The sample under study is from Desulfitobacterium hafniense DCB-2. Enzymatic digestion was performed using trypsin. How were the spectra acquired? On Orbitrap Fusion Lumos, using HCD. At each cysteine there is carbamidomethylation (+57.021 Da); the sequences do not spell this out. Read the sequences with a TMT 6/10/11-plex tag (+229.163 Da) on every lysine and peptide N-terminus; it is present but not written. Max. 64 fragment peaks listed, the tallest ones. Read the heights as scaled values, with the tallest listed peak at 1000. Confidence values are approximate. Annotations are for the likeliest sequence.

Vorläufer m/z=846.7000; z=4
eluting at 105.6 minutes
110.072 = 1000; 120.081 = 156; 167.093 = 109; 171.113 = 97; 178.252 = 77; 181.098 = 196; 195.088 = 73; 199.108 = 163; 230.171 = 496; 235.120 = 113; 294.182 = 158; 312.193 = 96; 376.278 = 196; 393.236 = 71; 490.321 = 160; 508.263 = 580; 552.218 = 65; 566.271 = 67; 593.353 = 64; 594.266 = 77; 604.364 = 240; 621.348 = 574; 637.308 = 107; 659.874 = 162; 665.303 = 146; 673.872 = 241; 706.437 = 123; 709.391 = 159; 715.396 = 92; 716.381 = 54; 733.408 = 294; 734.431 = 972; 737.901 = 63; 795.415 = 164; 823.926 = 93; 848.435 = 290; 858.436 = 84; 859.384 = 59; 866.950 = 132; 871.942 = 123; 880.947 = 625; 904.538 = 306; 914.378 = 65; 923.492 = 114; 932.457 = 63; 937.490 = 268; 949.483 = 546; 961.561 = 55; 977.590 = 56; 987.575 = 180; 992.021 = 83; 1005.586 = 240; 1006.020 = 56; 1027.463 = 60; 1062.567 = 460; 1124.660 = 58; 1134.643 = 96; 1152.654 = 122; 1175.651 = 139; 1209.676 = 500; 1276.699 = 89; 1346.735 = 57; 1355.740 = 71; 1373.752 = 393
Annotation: 376.278 y1 +K, 490.321 y2 +N, 604.364 y3 +N, 733.408 y4 +E, 848.435 y5 +D, 949.483 y6 +T, 1062.567 y7 +L, 1175.651 y8 +I, 1276.699 y9 +T, 1373.752 y10 +P, 393.236 b1 +Y, 508.263 b2 +D, 621.348 b3 +L, 734.431 b4 +L, 904.538 b6 +IG, 1005.586 b7 +T, 1152.654 b8 +F, 1209.676 b9 +G, 1346.735 b10 +H, 673.872 b10^2, 709.391 b11^2 +A, 737.901 b12^2 +G, 795.415 b13^2 +D, 823.926 b14^2 +G, 880.947 b15^2 +N, 937.490 b16^2 +L, 1006.020 b17^2 +H, 715.396 y4-18, 716.381 y4-17, 932.457 y6-17, 1355.740 y10-18, 987.575 b7-18, 1134.643 b8-18, 871.942 b15-18^2, 593.353 a3, 706.437 a4, 977.590 a7, 1124.660 a8, 167.093 int GH-28, 171.113 int IG, 181.098 int PT-18, 195.088 int GH, 199.108 int PT, 235.120 int HP, 294.182 int PTI-18, 312.193 int PTI, 110.072 imm H, 120.081 imm F, 230.171 intact tag
Best hit: YDLLIGTFGHAGDGNLHPTILTDENNK
P(correct): 99%
Molecular formula: C145[13C]8H237N37[15N]2O47
Calculated mass: 3382.7563 Da
Precursor error: +4.3 ppm
Bonds covered: 25 of 26
From protein: FAD linked oxidase domain protein (Dhaf_4518, B8FWM1)
Protein positions: 364-390
Species: Desulfitobacterium hafniense
Neutral mass: 3382.771 Da